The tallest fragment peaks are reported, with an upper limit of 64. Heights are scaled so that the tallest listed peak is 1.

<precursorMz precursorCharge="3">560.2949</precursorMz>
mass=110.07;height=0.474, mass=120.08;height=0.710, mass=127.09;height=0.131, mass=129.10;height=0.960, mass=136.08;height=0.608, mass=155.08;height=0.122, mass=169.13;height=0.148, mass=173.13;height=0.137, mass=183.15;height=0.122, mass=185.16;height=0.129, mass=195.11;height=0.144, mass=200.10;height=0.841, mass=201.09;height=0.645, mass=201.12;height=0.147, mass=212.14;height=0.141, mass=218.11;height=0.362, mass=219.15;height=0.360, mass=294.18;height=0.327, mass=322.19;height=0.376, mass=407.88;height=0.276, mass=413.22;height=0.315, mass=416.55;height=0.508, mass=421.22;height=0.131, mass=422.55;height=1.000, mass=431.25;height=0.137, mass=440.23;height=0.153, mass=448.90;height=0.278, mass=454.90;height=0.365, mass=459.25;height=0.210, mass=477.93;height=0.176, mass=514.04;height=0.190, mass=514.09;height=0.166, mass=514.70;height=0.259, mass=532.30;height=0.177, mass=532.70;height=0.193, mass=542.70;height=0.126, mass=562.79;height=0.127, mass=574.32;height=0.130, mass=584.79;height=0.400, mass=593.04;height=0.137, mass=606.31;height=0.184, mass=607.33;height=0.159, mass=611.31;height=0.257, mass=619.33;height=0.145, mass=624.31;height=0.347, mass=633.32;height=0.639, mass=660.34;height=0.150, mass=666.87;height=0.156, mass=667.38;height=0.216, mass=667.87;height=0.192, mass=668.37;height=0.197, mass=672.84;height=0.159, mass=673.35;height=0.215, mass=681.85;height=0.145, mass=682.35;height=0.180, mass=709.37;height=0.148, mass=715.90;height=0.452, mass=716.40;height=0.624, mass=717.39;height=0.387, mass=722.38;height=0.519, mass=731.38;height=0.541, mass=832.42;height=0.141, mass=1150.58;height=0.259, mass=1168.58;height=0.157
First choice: LAHHFGKEFTPPVQA (99%)
Formula: C79H115N21O20; Precursor mass error: +0.1 ppm; Intensity explained: 41%; Bonds covered: 7 of 14; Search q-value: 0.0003; Source protein: Hemoglobin subunit beta (HBB, P68871); Taxon: Homo sapiens; Measured neutral mass: 1677.863 Da
Fragment annotation: imm. H at 110.07; imm. F at 120.08; y2-H2O at 200.10; y2-NH3 at 201.09; y2 at 218.11; internal-PPV at 294.18; b3 at 322.19; a4 at 431.25; b4 at 459.25; b10++ at 584.79; b5 at 606.31; b11-H2O++ at 624.31; b11++ at 633.32; b12-H2O++ at 672.84; b12-H2O++ 13C at 673.35; b12++ at 681.85; b12++ 13C at 682.35; b13-H2O++ at 722.38; b13++ at 731.38; b10-H2O at 1150.58; b10 at 1168.58

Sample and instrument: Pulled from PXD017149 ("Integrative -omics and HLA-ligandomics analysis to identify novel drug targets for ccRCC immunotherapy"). The sample is from Homo sapiens. Take into account that no protease digestion was applied to these peptides. Fragmentation: HCD; instrument: LTQ Orbitrap.